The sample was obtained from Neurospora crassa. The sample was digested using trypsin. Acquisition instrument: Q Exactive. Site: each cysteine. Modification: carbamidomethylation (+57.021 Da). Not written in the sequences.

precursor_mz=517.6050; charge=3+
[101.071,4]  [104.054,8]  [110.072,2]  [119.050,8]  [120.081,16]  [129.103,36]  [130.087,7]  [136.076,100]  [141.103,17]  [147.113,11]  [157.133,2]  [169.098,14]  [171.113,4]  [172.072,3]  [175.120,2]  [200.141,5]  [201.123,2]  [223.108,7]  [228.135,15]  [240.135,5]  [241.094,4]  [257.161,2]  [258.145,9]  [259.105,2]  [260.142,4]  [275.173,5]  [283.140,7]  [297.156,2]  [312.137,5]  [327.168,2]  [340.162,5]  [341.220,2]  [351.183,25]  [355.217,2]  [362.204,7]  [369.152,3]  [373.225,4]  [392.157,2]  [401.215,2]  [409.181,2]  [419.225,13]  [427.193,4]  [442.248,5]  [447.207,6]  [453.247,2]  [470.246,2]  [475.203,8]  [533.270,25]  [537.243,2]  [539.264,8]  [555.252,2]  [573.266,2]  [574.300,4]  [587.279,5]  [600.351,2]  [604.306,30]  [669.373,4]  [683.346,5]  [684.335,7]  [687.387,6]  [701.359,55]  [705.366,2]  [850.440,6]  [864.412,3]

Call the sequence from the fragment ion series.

Charge 3+ and m/z 517.6050 put the neutral mass of the precursor at 1549.793 Da.

We read the y series from the C-terminus, starting from water plus a proton (19.018):
y1 147.113: +128.095 = K
y2 275.173: +128.060 = Q
y3 362.204: +87.031 = S
y4 419.225: +57.021 = G
y5 533.270: +114.045 = N
y6 604.306: +71.036 = A
y7 701.359: +97.053 = P
y8 864.412: +163.053 = Y
Subtracting the last y ion from MH+: 686.39 = a gap that this step does not resolve

Here is the b series, read from the N-terminus and starting from a proton (1.007):
b2 260.142: +259.135 = maybe K + M; order not shown
b3 373.225: +113.083 = L/I
b5 600.351: +227.126 = maybe A + R, or L/I + N, or Q + V; order not shown
b6 687.387: +87.036 = S
b7 850.440: +163.053 = Y

These singly charged ions give only part of the sequence: {259.135}L{227.126}SYPANGSQK. L is written for L/I.

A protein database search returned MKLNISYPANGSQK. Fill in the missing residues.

259.135 = MK (calculated 259.135)
227.126 = NI (calculated 227.127)
Whole peptide: calculated 1549.792 Da, measured 1549.793.

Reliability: almost certain
Annotation: 147.113 y1 +K, 275.173 y2 +Q, 362.204 y3 +S, 419.225 y4 +G, 533.270 y5 +N, 604.306 y6 +A, 701.359 y7 +P, 351.183 y7++, 864.412 y8 +Y, 260.142 b2 +MK, 373.225 b3 +L, 600.351 b5 +NI, 687.387 b6 +S, 850.440 b7 +Y, 129.103 y1-H2O, 130.087 y1-NH3, 257.161 y2-H2O, 258.145 y2-NH3, 401.215 y4-H2O, 587.279 y6-NH3, 683.346 y7-H2O, 684.335 y7-NH3, 355.217 b3-H2O, 470.246 b4-NH3, 669.373 b6-H2O, 141.103 int(PA-CO), 169.098 int(PA), 172.072 int(NG), 200.141 int(LN-CO), 201.123 int(IS), 228.135 int(LN), 241.094 int(NGS-H2O), 259.105 int(NGS), 283.140 int(PAN), 340.162 int(PANG), 341.220 int(LNI), 427.193 int(PANGS), 555.252 int(PANGSQ), 101.071 imm. Q, 104.054 imm. M, 136.076 imm. Y